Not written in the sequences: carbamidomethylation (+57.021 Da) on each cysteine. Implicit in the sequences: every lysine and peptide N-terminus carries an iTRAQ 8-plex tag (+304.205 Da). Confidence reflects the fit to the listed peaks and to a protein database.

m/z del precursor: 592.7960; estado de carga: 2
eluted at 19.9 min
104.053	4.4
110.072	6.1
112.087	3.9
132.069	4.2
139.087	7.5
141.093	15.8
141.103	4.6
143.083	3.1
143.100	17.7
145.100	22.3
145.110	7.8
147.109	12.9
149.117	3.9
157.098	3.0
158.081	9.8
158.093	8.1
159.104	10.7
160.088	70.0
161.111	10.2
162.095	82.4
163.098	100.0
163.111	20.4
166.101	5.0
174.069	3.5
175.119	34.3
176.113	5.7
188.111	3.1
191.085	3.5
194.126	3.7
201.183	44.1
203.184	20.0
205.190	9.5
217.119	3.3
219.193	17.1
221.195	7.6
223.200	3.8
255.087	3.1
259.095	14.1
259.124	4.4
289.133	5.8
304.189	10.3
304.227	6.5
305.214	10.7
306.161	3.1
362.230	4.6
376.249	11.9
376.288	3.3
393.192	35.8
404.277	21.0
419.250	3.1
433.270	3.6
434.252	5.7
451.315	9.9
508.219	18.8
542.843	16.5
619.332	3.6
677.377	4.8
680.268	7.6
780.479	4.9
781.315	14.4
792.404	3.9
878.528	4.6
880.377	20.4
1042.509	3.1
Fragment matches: {"104.053": "immonium M", "112.087": "immonium R-NH3", "158.093": "y1-NH3+", "175.119": "y1+", "289.133": "y2-NH3+", "305.214": "intact tag", "306.161": "y2+", "376.288": "a1+", "393.192": "y3+", "404.277": "b1+", "508.219": "y4+", "677.377": "b4+", "680.268": "y6+", "781.315": "y7+", "792.404": "b5+"}
Best candidate: VTGDDSMR
Certainty: 99%
Calculated monoisotopic mass: 1183.5810 Da; Mass error: -3.0 ppm; Explained intensity: 21%; Backbone bonds with an ion: 6 of 7; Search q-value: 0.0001; Protein: Filamin-A (FLNA, P21333); Protein positions: 1952-1959; Measured neutral mass: 1183.577 Da; Stretches of unproven order: G3-D4

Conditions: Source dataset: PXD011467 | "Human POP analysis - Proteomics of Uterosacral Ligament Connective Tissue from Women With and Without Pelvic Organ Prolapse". Species of origin: Homo sapiens. Sample conditions: material: uterosacral ligament connective tissue. The sample was digested using trypsin. Acquisition was done on Q Exactive.